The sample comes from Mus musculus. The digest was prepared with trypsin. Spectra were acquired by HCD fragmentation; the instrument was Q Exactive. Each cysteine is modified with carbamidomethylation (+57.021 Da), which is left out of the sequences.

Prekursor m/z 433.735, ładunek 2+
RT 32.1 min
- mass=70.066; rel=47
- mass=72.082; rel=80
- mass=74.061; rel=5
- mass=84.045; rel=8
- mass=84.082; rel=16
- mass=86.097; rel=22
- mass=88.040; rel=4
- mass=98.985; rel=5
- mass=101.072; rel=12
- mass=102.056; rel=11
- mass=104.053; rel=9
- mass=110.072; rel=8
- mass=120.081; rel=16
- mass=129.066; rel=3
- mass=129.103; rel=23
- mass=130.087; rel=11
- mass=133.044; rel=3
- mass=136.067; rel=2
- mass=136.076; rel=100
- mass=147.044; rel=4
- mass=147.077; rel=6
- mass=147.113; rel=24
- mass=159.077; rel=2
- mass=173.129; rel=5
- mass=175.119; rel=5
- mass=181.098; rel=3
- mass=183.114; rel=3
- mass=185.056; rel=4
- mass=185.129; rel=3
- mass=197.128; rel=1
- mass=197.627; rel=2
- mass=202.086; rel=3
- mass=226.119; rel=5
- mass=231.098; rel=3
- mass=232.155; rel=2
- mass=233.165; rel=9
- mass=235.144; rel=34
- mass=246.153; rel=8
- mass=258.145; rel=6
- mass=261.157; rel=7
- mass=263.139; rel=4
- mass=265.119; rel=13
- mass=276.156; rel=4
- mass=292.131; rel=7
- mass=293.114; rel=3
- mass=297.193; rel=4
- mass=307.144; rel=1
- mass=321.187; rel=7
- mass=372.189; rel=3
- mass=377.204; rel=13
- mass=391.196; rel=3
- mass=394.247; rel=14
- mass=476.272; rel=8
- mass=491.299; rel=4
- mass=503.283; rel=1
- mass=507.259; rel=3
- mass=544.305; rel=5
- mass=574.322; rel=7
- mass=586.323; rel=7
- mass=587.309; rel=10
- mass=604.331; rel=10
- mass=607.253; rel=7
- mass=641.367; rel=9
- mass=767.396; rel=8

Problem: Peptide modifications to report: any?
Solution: Nope.

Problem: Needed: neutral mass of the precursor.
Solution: By the relation M = (m/z − 1.00728) × 2, M is 865.455 Da.

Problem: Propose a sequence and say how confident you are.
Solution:
* VYQVTEK (99%)

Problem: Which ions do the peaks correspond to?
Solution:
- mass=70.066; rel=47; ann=unassigned
- mass=72.082; rel=80; ann=Imm-V
- mass=74.061; rel=5; ann=Imm-T
- mass=84.045; rel=8; ann=Imm-E-18
- mass=84.082; rel=16; ann=Imm-K-17
- mass=86.097; rel=22; ann=unassigned
- mass=88.040; rel=4; ann=unassigned
- mass=98.985; rel=5; ann=unassigned
- mass=101.072; rel=12; ann=Imm-Q
- mass=102.056; rel=11; ann=Imm-E
- mass=104.053; rel=9; ann=unassigned
- mass=110.072; rel=8; ann=unassigned
- mass=120.081; rel=16; ann=unassigned
- mass=129.066; rel=3; ann=unassigned
- mass=129.103; rel=23; ann=y1-18
- mass=130.087; rel=11; ann=y1-17
- mass=133.044; rel=3; ann=unassigned
- mass=136.067; rel=2; ann=unassigned
- mass=136.076; rel=100; ann=Imm-Y
- mass=147.044; rel=4; ann=unassigned
- mass=147.077; rel=6; ann=unassigned
- mass=147.113; rel=24; ann=y1
- mass=159.077; rel=2; ann=unassigned
- mass=173.129; rel=5; ann=unassigned
- mass=175.119; rel=5; ann=unassigned
- mass=181.098; rel=3; ann=unassigned
- mass=183.114; rel=3; ann=unassigned
- mass=185.056; rel=4; ann=unassigned
- mass=185.129; rel=3; ann=unassigned
- mass=197.128; rel=1; ann=unassigned
- mass=197.627; rel=2; ann=unassigned
- mass=202.086; rel=3; ann=unassigned
- mass=226.119; rel=5; ann=unassigned
- mass=231.098; rel=3; ann=internal TE
- mass=232.155; rel=2; ann=unassigned
- mass=233.165; rel=9; ann=unassigned
- mass=235.144; rel=34; ann=a2
- mass=246.153; rel=8; ann=unassigned
- mass=258.145; rel=6; ann=y2-18
- mass=261.157; rel=7; ann=unassigned
- mass=263.139; rel=4; ann=b2
- mass=265.119; rel=13; ann=unassigned
- mass=276.156; rel=4; ann=y2
- mass=292.131; rel=7; ann=internal YQ
- mass=293.114; rel=3; ann=unassigned
- mass=297.193; rel=4; ann=unassigned
- mass=307.144; rel=1; ann=unassigned
- mass=321.187; rel=7; ann=unassigned
- mass=372.189; rel=3; ann=unassigned
- mass=377.204; rel=13; ann=y3
- mass=391.196; rel=3; ann=b3
- mass=394.247; rel=14; ann=unassigned
- mass=476.272; rel=8; ann=y4
- mass=491.299; rel=4; ann=unassigned
- mass=503.283; rel=1; ann=unassigned
- mass=507.259; rel=3; ann=unassigned
- mass=544.305; rel=5; ann=unassigned
- mass=574.322; rel=7; ann=unassigned
- mass=586.323; rel=7; ann=y5-18
- mass=587.309; rel=10; ann=y5-17
- mass=604.331; rel=10; ann=y5
- mass=607.253; rel=7; ann=unassigned
- mass=641.367; rel=9; ann=unassigned
- mass=767.396; rel=8; ann=y6
Likely co-fragmented peptide: KPAPPPAPPQATK/3 at m/z 433.92, with b3 297.193, b4 394.247, b5 491.299, y6 641.367